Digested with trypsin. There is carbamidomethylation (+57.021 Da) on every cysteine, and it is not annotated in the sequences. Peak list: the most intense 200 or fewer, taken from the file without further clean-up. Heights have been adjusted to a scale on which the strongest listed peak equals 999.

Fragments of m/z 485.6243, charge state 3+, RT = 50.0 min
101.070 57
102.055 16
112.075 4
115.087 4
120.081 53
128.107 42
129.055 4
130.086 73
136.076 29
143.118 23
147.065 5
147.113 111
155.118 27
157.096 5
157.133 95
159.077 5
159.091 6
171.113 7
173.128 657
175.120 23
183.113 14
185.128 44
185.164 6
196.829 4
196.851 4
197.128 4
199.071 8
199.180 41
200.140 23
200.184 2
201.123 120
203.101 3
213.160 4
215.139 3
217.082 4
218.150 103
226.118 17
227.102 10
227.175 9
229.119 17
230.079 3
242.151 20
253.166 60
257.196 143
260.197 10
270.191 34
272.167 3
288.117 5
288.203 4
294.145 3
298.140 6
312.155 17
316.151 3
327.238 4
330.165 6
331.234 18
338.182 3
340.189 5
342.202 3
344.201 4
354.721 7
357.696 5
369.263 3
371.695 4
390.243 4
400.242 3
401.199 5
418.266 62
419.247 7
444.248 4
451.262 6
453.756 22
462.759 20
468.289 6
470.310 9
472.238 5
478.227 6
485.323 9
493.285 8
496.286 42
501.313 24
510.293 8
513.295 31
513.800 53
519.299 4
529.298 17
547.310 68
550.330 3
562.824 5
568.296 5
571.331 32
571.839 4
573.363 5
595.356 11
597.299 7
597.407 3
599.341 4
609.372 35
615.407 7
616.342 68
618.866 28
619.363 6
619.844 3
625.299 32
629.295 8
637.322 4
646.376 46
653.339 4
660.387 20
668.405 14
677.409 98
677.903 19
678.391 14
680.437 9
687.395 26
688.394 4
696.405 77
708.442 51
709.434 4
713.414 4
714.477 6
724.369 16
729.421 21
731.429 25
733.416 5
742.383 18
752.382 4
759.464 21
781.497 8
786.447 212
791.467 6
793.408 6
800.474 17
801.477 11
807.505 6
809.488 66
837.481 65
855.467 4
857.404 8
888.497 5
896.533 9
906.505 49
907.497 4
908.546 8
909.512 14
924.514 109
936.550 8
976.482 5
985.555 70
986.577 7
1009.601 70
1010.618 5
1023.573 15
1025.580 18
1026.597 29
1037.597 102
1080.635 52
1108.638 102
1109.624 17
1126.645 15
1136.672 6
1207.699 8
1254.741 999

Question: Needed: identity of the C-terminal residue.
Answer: That is lysine (K).

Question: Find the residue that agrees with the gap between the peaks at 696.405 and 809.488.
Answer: Observed difference: 113.083. Matching residue: leucine or isoleucine (L/I). Residue mass: 113.084.

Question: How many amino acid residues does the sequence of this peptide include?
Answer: Peptide length = 13 residues.

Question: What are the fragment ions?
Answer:
y1 147.11
y2 218.15
y3 331.23
y4 418.27
y5 547.31
y6 646.38
y7 759.46
y8 888.50
y9 985.56
y9^2 493.29
y10^2 571.33
y11 1254.74
y12^2 677.41
b2 201.12
b4 470.31
b6 696.41
b7 809.49
b9 1037.60
b9^2 519.30
b10^2 562.82
y1-17 130.09
y2-18 200.14
y5-18 529.30
y11-18^2 618.87
y12-18^2 668.41
b2-18 183.11
b5-17 550.33
b6-18 678.39
b6-17^2 340.19
b9-18^2 510.29
a2 173.13
a7 781.50
a9 1009.60
int. LA-28 157.13
int. LA 185.13
int. VL-28 185.16
int. ES-18 199.07
int. VL 213.16
int. ES 217.08
int. PE 227.10
int. VE 229.12
int. LR 270.19
int. VES-18 298.14
int. ESL-18 312.16
int. VES 316.15
int. ESL 330.17
int. ELV 342.20
int. VLR 369.26
int. LRPE 496.29
int. PELVE 568.30
imm(E) 102.06
y11-18^2+i 619.36

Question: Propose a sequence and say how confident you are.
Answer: {"TVLRPELVESLAK": "99%"}

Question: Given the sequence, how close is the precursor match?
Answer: From the calculated m/z, 485.6241, an error of +0.4 ppm follows.

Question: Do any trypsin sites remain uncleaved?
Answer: No, none.

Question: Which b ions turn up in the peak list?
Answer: b2, b4, b6, b7, b9 and b10.